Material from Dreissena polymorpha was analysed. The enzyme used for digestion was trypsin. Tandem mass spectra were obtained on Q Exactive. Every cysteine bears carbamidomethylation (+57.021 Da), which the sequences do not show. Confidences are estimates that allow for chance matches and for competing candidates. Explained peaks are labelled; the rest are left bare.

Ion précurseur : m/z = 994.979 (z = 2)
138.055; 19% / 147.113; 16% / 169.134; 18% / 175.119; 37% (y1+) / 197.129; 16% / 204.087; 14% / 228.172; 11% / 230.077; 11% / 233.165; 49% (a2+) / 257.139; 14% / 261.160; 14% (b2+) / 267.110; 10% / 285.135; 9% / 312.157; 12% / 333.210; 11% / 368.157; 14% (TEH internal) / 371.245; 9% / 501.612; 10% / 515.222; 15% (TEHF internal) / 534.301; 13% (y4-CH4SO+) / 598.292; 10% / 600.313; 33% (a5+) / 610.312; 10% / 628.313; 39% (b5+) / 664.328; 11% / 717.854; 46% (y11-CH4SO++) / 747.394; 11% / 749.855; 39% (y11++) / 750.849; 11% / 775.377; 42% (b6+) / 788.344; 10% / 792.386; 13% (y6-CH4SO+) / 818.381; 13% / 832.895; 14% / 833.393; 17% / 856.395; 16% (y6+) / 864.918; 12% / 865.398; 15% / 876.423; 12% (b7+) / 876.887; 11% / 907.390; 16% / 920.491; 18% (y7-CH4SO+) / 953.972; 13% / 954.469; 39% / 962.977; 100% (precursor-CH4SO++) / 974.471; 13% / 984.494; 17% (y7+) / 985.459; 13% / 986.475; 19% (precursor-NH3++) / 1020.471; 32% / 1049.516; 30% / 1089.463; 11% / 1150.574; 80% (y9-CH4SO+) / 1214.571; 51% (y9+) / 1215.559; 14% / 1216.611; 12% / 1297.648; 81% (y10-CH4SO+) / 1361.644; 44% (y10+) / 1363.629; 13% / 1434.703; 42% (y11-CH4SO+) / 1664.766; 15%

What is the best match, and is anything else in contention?
FITEHFTEKEEYM[Oxidation]IR
How sure: 99%

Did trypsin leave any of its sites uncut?
Count: 1. Location: after K9.

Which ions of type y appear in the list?
y1, y6, y7, y9, y10 and y11.

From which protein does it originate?
Metalloendopeptidase (DPMN_132826, A0A9D4FVU7), residues 140 to 154.

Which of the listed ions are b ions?
b2, b5, b6 and b7.